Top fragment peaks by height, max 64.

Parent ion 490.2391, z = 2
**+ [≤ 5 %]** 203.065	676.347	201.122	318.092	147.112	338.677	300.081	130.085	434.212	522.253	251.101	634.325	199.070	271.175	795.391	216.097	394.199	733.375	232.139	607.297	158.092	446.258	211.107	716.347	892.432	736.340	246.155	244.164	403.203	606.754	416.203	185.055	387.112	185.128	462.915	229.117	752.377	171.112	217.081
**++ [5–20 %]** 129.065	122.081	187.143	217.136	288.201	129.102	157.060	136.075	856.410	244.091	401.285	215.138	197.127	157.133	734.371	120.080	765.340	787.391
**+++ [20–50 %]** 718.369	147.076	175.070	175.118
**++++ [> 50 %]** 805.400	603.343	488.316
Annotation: 805.400 (y7); 603.343 (y5); 488.316 (y4); 718.369 (y6); 147.076 (a2); 175.070 (b2); 175.118 (y1); 288.201 (y2); 157.060 (b2-H2O); 244.091 (b3-H2O); 401.285 (y3); 787.391 (y7-H2O); 203.065 (internal SD); 201.122 (internal SL); 318.092 (internal SDD); 300.081 (internal SDD-H2O); 271.175 (y2-NH3); 394.199 (y7-H2O^2+); 158.092 (y1-NH3); 892.432 (y8); 403.203 (y7^2+); 185.055 (internal SD-H2O)
Assignment: SSSDDSLLR
How sure: 99%
Formula: C38H66N12O18
Precursor mass error: +1.9 ppm
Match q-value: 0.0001

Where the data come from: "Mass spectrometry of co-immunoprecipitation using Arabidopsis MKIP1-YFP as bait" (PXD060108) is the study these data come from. In terms of species, the sample is from Arabidopsis thaliana. Soluble leaf proteins immunoprecipitated with anti-YFP µMACS beads; TCA precipitation, microwave trypsin digestion, optional Phoenix cleanup; nanoAcquity C18 90-min gradient, Q Exactive DDA top12 HCD; MaxQuant. Conditions of this sample: strain: Col-0; extract: anti-YFP co-immunoprecipitate. Peptides were generated by digestion with trypsin. The instrument used was Q Exactive. Multiply charged fragments may be listed at their singly charged m/z, since the data were charge-deconvoluted.